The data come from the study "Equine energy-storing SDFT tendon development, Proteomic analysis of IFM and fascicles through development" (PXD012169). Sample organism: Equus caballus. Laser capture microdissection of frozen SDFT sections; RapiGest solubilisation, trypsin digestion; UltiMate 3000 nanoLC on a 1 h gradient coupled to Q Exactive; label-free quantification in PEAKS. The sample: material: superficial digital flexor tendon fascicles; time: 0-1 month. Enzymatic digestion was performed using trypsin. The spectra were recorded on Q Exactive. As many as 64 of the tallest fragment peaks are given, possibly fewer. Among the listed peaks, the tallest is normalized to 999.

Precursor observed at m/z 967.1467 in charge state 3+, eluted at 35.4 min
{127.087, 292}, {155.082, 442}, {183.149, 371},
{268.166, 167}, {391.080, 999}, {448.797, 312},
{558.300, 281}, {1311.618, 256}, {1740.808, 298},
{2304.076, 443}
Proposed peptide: GLTGPIGP(ox)P(ox)GPAGAP(ox)GDKGETGPSGPAGPTGAR (unlikely); or GLTGPIGPP(ox)GP(ox)AGAP(ox)GDKGETGPSGPAGPTGAR (unlikely); or GLTGP(ox)IGPP(ox)GPAGAP(ox)GDKGETGPSGPAGPTGAR (unlikely)
Positional isomers that this scan does not fully resolve.
Precursor neutral mass: 2898.418 Da
Matched peaks (top candidate):
* 558.300 = y6
* 1311.618 = y15
* 2304.076 = y26
* 268.166 = int. GPI